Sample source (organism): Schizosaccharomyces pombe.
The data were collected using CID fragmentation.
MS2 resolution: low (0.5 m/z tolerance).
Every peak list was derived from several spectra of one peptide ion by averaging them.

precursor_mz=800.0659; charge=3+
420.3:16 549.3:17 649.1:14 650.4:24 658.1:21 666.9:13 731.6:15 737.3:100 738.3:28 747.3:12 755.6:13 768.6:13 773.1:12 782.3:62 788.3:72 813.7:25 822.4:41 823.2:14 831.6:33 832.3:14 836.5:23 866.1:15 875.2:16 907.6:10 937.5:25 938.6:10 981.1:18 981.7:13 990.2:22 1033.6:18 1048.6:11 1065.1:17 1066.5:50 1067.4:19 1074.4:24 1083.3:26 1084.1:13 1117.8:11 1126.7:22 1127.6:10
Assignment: AKLESESATTQSVETVSTESVSK
Probability correct: 0.99
Elemental formula: C98H168N26O43; Explained intensity: 67%; Bond coverage: 10 of 22; Source protein: Secretory component protein psh3 (psh3, Q9Y876); Protein positions: 191-213; Protein's organism: Schizosaccharomyces pombe; Residues whose order the peaks leave open: A1-V13
Annotated peaks: y4 at 420.3, y5 at 549.3, y6 at 650.4, y7 at 737.3, y8 at 836.5, y9 at 937.5, y10 at 1066.5, b13^2 at 666.9, b14^2 at 731.6, b15^2 at 782.3, b16^2 at 831.6, b17^2 at 875.2, b19^2 at 990.2, b20^2 at 1033.6, b21^2 at 1083.3, b22^2 at 1126.7, b15-18^2 at 773.1, b16-18^2 at 822.4, b17-18^2 at 866.1, b19-18^2 at 981.1, y7 13C at 738.3, y9 13C at 938.6, y10 13C at 1067.4